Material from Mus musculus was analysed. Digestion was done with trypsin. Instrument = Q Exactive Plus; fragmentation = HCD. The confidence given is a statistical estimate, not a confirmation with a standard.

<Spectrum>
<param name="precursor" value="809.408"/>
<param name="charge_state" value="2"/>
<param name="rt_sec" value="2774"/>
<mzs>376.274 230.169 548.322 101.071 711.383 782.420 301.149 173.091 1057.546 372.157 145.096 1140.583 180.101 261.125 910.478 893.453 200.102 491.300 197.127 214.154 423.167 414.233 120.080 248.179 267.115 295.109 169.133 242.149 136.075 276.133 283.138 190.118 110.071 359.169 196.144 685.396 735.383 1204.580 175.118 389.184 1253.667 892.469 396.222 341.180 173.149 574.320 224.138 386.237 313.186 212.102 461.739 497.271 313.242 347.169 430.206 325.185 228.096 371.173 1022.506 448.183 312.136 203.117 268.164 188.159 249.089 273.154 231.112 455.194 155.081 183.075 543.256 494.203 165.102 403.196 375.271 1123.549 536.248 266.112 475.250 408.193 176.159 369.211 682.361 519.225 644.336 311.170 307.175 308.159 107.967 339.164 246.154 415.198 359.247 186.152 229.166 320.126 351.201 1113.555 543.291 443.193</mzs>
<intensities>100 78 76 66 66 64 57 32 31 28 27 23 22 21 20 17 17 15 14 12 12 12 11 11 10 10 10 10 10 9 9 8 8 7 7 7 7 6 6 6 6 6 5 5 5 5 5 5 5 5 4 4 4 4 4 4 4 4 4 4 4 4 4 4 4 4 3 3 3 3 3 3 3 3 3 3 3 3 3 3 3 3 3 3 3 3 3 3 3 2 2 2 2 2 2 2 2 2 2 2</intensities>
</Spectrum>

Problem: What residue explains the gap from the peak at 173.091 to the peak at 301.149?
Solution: Taking the difference yields 128.058, in agreement with glutamine (Q), residue mass 128.059.

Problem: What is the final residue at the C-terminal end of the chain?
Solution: It is lysine (K).

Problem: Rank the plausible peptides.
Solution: TAQIM[+15.9949]FQAYGDK[+229.1629]
Match confidence: 99%

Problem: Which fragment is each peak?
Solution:
376.274 → y1
491.300 → y2
548.322 → y3
711.383 → y4
782.420 → y5
910.478 → y6
1057.546 → y7
1204.580 → y8
173.091 → b2
301.149 → b3
414.233 → b4
359.247 → y1-NH3
892.469 → y6-H2O
893.453 → y6-NH3
1140.583 → y8-CH4SO
1253.667 → y9-CH4SO
155.081 → b2-H2O
283.138 → b3-H2O
396.222 → b4-H2O
497.271 → b5-CH4SO
543.256 → b5-H2O
644.336 → b6-CH4SO
145.096 → a2
273.154 → a3
386.237 → a4
200.102 → internal AQ
214.154 → internal QI-CO
242.149 → internal QI
261.125 → internal IM[+15.9949]
267.115 → internal M[+15.9949]F-CO
276.133 → internal FQ
295.109 → internal M[+15.9949]F
313.186 → internal AQI
347.169 → internal FQA
389.184 → internal QIM[+15.9949]
408.193 → internal IM[+15.9949]F
423.167 → internal M[+15.9949]FQ
494.203 → internal M[+15.9949]FQA
536.248 → internal QIM[+15.9949]F
101.071 → imm. Q
120.080 → imm. F
136.075 → imm. Y
230.169 → tag ion

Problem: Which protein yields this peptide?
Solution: Acetyl-CoA carboxylase 1 (Acaca, Q5SWU9), residues 1552 to 1563.

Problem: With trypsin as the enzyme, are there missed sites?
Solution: None were missed.

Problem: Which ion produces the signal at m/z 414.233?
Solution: mz=414.233; ion=b4; description=the first 4 residues (TAQI), charge 1+

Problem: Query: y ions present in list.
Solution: y1, y2, y3, y4, y5, y6, y7 and y8.